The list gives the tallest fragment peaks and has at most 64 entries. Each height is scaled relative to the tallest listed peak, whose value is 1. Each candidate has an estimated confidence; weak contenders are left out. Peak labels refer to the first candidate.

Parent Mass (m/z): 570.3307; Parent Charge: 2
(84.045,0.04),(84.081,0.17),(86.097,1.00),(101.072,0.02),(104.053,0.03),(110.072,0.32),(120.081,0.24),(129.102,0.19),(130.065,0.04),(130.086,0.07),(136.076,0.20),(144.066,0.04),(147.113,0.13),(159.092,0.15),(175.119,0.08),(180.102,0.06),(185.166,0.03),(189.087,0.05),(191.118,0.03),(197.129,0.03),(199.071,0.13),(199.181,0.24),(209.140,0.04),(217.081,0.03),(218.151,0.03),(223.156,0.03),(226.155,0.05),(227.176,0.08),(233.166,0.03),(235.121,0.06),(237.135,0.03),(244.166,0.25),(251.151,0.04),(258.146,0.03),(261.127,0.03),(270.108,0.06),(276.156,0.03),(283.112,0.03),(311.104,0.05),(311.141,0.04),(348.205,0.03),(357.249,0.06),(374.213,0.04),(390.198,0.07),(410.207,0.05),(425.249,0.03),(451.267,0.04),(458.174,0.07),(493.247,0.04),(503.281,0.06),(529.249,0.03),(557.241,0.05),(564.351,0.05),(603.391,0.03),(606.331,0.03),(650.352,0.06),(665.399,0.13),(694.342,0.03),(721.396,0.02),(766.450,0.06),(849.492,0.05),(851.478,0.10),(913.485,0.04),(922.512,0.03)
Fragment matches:
mz,ion
147.113,y1
244.166,y2
357.249,y3
603.391,y5
766.450,y6
913.485,y7
227.176,b2
374.213,b3
129.102,y1-H2O
130.086,y1-NH3
226.155,y2-H2O
849.492,y7-CH4SO
199.181,a2
261.127,internal LM(ox)
283.112,internal M(ox)Y-CO
311.104,internal M(ox)Y
311.141,internal YF
410.207,internal YFV
458.174,internal M(ox)YF
557.241,internal M(ox)YFV
84.081,Imm-K-NH3
86.097,Imm-L/I
104.053,Imm-M
120.081,Imm-F
136.076,Imm-Y
Likeliest peptide: LLM(ox)YFVLPK
Estimated confidence: 80%
Also possible: LIM(ox)YFVLPK, 15%
The I/L forms fit the peaks equally well.
Neutral mass: 1138.647 Da

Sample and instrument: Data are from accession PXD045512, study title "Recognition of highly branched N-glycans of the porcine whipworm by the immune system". Sample species: Trichuris suis. SDS-PAGE band excised, reduced, alkylated, in-gel trypsin digestion; nano-LC on Acclaim PepMap C18 (25 cm) with acetonitrile/formic acid gradient; Q Exactive HF Orbitrap, positive mode, top-10 HCD data-dependent acquisition. The sample was digested using trypsin.